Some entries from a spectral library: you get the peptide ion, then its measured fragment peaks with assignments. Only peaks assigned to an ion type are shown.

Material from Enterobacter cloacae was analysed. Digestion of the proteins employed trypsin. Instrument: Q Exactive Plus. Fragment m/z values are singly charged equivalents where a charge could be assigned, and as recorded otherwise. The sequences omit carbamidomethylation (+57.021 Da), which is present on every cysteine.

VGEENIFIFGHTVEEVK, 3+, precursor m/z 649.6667
147.113   19 = y1
157.098   21 = b2
246.182   18 = y2
286.140   9 = b3
357.178   8 = internal ENI
504.266   12 = y4
603.342   9 = y5
653.354   21 = y11²⁺
704.383   23 = y6
841.444   25 = y7
898.468   37 = y8
1045.533   100 = y9
1158.617   37 = y10
1305.688   57 = y11
1418.777   8 = y12
1532.820   9 = y13
1661.861   13 = y14
1847.921   26 = y16
Estimated confidence: 0.99

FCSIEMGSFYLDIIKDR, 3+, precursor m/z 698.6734
175.120   21 = y1
280.112   13 = a2
290.147   8 = y2
308.107   34 = b2
330.167   20 = internal SIE
377.128   15 = b3-H2O
395.138   12 = b3
418.242   19 = y3
490.201   8 = internal CSIE
531.326   26 = y4
644.411   33 = y5
759.439   60 = y6
872.524   62 = y7
893.957   18 = y15²⁺
1035.587   69 = y8
1182.656   44 = y9
1269.689   32 = y10
1326.709   100 = y11
1457.748   68 = y12
1568.784   23 = y13-H2O
1586.793   58 = y13
1699.874   13 = y14
1768.897   6 = y15-H2O
Estimated confidence: 0.99